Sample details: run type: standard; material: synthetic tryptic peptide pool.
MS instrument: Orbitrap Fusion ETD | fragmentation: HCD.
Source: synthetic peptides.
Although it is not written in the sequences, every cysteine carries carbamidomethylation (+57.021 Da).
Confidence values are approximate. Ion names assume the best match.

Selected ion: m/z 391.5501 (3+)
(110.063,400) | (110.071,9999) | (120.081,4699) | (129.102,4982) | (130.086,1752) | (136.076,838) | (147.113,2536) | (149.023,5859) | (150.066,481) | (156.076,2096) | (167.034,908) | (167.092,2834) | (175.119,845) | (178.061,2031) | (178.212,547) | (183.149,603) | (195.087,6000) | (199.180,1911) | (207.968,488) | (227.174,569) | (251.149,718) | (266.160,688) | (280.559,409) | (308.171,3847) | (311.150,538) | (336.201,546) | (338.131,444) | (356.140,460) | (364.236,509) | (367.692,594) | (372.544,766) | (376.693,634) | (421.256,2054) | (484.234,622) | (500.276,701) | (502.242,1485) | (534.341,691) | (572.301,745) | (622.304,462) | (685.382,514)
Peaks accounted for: y1 = 147.113 | y4 = 502.242 | y6++ = 376.693 | y9+++ = 372.544 | b2 = 195.087 | b3 = 308.171 | b4 = 421.256 | b5 = 534.341 | b6++ = 336.201 | y1-H2O = 129.102 | y1-NH3 = 130.086 | y2-H2O = 266.160 | y4-H2O = 484.234 | y5-H2O++ = 311.150 | y6-H2O++ = 367.692 | a2 = 167.092 | int(II-CO) = 199.180 | int(II) = 227.174 | int(HI) = 251.149 | int(HSM-H2O) = 338.131 | int(HSM) = 356.140 | int(HII) = 364.236 | imm(H) = 110.071
Interpretation: GHIILHSMHK 80% / GHLILHSMHK 20%